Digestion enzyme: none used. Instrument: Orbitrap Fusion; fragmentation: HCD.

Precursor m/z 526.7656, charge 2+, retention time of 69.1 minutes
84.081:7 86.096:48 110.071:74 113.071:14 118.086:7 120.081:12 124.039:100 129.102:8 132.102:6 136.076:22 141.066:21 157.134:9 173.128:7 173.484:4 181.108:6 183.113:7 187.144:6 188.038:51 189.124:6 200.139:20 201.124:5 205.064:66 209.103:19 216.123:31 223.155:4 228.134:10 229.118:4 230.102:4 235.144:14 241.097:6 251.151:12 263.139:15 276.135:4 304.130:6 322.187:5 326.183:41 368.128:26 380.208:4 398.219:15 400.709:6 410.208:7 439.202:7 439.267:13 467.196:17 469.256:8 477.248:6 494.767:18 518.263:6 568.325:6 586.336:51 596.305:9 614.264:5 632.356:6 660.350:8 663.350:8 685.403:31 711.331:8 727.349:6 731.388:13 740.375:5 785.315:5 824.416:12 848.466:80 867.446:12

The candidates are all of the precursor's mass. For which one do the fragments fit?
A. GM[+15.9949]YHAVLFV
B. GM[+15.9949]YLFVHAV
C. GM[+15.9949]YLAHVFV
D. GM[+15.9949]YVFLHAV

Choice D, GM[+15.9949]YVFLHAV. The b and y ion matches total 5 for A, 8 for B, 5 for C and 12 for D.

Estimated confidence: 99%
Peak labels: imm. L/I (86.10), imm. H (110.07), y1+ (118.09), imm. F (120.08), imm. Y (136.08), b2-CH4SO+ (141.07), internal HA-CO (181.11), y2+ (189.12), b2+ (205.06), internal HA (209.10), internal LH-CO (223.16), internal YV-CO (235.14), internal LH (251.15), internal YV (263.14), b3-CH4SO+ (304.13), internal LHA (322.19), y3+ (326.18), b3+ (368.13), internal FLH (398.22), internal YVF (410.21), a4+ (439.20), y4+ (439.27), b4+ (467.20), internal FLHA (469.26), parent-CH4SO++ (494.77), y5+ (586.34), b5+ (614.26), b6-CH4SO+ (663.35), y6+ (685.40), b6+ (727.35), y7+ (848.47)